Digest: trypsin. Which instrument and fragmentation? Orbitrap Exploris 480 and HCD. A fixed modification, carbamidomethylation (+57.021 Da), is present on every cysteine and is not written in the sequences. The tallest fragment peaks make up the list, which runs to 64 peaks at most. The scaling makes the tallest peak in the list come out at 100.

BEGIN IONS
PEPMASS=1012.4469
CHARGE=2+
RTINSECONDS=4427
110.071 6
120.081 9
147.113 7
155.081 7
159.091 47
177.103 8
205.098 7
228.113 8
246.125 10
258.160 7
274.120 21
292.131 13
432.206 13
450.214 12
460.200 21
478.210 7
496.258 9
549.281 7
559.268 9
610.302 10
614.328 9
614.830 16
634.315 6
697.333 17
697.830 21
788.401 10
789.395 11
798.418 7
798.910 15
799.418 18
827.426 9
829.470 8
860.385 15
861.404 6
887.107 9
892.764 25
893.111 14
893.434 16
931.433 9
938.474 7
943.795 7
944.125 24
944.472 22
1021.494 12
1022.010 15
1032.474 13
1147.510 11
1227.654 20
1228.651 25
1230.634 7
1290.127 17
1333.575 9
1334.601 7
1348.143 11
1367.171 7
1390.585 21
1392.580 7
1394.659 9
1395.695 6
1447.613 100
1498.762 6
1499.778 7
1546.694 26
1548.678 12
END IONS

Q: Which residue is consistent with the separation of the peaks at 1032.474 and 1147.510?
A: The step is 115.036; aspartate (D) has residue mass 115.027 and matches it.

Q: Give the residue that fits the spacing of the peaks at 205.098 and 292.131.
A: Gap 87.033: serine (S), residue mass 87.032.

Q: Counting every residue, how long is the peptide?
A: The peptide has 18 residues.

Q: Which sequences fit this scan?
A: GFSWVGGGEDTAYSNWYK (prob. 99%)

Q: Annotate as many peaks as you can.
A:
- 120.081: immonium F
- 147.113: y1
- 159.091: immonium W
- 177.103: a2
- 205.098: b2
- 274.120: b3-18
- 292.131: b3
- 450.214: a4
- 460.200: b4-18
- 478.210: b4
- 496.258: y3
- 559.268: b5-18
- 610.302: y4
- 697.333: y5
- 860.385: y6
- 931.433: y7
- 1032.474: y8
- 1147.510: y9
- 1333.575: y11
- 1390.585: y12
- 1447.613: y13
- 1546.694: y14

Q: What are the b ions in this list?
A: b2, b3 and b4.